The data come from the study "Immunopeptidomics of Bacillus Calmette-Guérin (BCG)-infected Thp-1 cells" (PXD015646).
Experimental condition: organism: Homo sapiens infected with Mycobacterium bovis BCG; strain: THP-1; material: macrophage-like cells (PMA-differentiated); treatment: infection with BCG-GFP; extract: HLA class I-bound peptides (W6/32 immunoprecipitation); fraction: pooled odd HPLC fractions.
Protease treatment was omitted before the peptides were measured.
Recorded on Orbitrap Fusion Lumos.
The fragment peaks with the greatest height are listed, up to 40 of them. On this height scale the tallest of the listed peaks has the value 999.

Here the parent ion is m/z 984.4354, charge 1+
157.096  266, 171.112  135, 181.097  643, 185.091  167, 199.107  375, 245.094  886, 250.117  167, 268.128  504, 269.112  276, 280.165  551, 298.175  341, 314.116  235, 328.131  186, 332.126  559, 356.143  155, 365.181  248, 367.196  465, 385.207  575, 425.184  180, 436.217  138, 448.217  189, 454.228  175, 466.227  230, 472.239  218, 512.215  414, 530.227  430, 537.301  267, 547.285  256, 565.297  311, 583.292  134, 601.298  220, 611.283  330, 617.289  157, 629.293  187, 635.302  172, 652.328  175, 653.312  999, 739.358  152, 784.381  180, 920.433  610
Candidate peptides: {"SPM[+15.9949]PTVSSY": 0.99}
Molecular formula: C42H65N9O16S
Precursor mass error: +1.1 ppm
Matched intensity: 63%
Cleavages seen: 5 of 8
Stretches of unproven order: S1-P2, P4-T5, S8-Y9
Labelled peaks: y2 (269.112); y3 (356.143); y6 (653.312); b2 (185.091); b3 (332.126); b5 (530.227); b6 (629.293); y6-H2O (635.302); b3-CH4SO (268.128); b4-CH4SO (365.181); b5-CH4SO (466.227); b5-H2O (512.215); b6-CH4SO (565.297); b6-H2O (611.283); b7-CH4SO (652.328); b8-CH4SO (739.358); a2 (157.096); a6 (601.298); prec-CH4SO (920.433); internal-PTV-H2O (280.165); internal-PTV (298.175); internal-PTVS (385.207); internal-PTVSS (472.239)